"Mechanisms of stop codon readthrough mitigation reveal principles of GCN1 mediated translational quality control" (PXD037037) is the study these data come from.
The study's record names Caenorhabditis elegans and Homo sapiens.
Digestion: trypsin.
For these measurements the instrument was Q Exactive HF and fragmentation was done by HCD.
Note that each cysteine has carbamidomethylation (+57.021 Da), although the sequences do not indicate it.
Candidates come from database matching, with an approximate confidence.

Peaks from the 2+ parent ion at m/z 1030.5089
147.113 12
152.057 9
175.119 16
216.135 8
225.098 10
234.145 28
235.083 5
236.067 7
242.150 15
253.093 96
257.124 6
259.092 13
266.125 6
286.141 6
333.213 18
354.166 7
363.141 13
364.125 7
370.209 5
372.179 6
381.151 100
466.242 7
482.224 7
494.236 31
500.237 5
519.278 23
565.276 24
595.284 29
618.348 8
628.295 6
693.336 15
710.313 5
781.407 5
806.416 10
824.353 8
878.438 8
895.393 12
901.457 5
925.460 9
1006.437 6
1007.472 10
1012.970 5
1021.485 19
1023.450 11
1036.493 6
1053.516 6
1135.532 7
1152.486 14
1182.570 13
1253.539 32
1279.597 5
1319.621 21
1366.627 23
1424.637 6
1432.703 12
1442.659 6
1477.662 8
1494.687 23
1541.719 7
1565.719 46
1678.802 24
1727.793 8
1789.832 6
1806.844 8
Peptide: EELQQLHEQGSYVGEVSK (confidence 0.90)
Theoretical neutral mass: 2058.9858 Da
Matched intensity: 32%
Cleavages seen: 14 of 17
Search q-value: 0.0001
Precursor neutral mass: 2059.003 Da
Order taken from the database: G10-S11, G14-E15
Interpreted peaks: [(147.11, "y1"), (234.15, "y2"), (333.21, "y3"), (519.28, "y5"), (618.35, "y6"), (781.41, "y7"), (925.46, "y9"), (1053.52, "y10"), (1182.57, "y11"), (1319.62, "y12"), (1432.70, "y13"), (901.46, "y16 2+"), (259.09, "b2"), (372.18, "b3"), (500.24, "b4"), (628.30, "b5"), (878.44, "b7"), (1007.47, "b8"), (1135.53, "b9"), (1279.60, "b11"), (1442.66, "b12"), (1541.72, "b13"), (1727.79, "b15"), (216.14, "y2-H2O"), (1036.49, "y10-NH3"), (354.17, "b3-H2O"), (482.22, "b4-H2O"), (1424.64, "b12-H2O"), (1021.49, "precursor-H2O 2+"), (286.14, "int(VGE)"), (370.21, "int(LQQ)")]
Likely interfering peptide: DHQIAQLTEQANDYQER (2+, m/z 1029.98): y1 175.12, b2 253.09, b3 381.15, b4 494.24, b5 565.28, y4 595.28, b6 693.34, y5 710.31, b7 806.42, y6 824.35, y7 895.39, y8 1023.45, y9 1152.49, y10 1253.54, y11 1366.63, y12 1494.69, y13 1565.72, y14 1678.80